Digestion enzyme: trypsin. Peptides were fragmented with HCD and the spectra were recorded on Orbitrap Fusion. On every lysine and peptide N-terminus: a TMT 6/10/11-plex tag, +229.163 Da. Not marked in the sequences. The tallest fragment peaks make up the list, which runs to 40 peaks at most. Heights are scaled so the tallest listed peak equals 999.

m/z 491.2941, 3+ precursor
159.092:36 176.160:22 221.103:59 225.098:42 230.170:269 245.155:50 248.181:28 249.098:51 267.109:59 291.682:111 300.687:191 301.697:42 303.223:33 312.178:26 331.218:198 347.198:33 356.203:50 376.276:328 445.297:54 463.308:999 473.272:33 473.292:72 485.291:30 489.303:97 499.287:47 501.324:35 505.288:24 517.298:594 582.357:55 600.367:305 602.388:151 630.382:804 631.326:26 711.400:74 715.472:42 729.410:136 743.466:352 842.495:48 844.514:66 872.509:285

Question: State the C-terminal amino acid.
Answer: K (lysine).

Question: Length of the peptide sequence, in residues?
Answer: Number of residues: 8.

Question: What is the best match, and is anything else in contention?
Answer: TWLLEHSK
Probability: 0.99

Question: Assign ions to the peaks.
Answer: [(376.276, "y1"), (463.308, "y2"), (600.367, "y3"), (300.687, "y3²⁺"), (729.410, "y4"), (842.495, "y5"), (331.218, "b1"), (517.298, "b2"), (630.382, "b3"), (743.466, "b4"), (872.509, "b5"), (505.288, "b6²⁺"), (445.297, "y2-H2O"), (582.357, "y3-H2O"), (291.682, "y3-H2O²⁺"), (711.400, "y4-H2O"), (356.203, "y4-H2O²⁺"), (499.287, "b2-H2O"), (303.223, "a1"), (489.303, "a2"), (602.388, "a3"), (715.472, "a4"), (844.514, "a5"), (485.291, "parent-H2O³⁺"), (225.098, "internal HS"), (249.098, "internal EH-H2O"), (267.109, "internal EH"), (159.092, "Imm-W"), (230.170, "tag ion")]

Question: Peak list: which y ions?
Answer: y1, y2, y3, y4 and y5.

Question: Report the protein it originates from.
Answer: Glucose-6-phosphate isomerase (Pgi, P52029), residues 231 to 238.

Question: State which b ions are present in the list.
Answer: b1, b2, b3, b4, b5 and b6.

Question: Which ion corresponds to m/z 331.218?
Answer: At m/z 331.218: b1, corresponding to the first residue (T), charge 1+.